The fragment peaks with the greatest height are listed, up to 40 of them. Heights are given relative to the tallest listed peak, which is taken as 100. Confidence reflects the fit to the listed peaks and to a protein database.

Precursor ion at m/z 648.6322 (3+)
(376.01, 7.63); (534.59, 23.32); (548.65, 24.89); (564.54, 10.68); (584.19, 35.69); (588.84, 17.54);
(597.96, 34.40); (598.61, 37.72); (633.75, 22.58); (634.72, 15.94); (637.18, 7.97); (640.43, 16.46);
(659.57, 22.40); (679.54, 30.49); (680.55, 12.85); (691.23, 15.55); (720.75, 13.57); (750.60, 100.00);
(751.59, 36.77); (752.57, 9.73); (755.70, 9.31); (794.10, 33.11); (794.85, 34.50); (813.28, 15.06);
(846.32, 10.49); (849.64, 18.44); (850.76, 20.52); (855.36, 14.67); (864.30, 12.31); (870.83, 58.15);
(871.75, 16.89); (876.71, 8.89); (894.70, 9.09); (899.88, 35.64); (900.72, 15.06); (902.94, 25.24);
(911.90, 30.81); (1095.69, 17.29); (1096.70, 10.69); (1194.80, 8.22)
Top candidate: GFDDEIRDFVADQM[Oxidation]AAK (99%)
PTMs: oxidation on M14
Molecular formula: C83H126N22O30S
Calculated mass: 1942.8731 Da
Mass error: +0.9 ppm
Explained intensity: 56%
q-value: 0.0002
Annotation: y7++ = 376.01 | b9++ = 548.65 | y5 = 564.54 | b10++ = 597.96 | b11++ = 633.75 | b6-H2O = 659.57 | y6 = 679.54 | y6 M+1 = 680.55 | y12++ or b12++ = 691.23 | y7 = 750.60 | y7 M+1 = 751.59 | y13++ = 755.70 | y14++ = 813.28 | y8 = 849.64 | b15++ = 864.30 | y15++ = 870.83 | b16++ = 899.88 | b9 = 1095.69 | b9 M+1 = 1096.70 | b10 = 1194.80

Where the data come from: The sample under study is from Selaginella moellendorffii. The sample: run type: fraction series; material: green tissue; extract: native protein extract, size exclusion chromatography; fraction: SEC fraction 23. Peptides were generated by digestion with trypsin. Acquisition was done on Orbitrap Fusion Lumos. Low-resolution MS/MS; allow 0.5 m/z on fragment masses.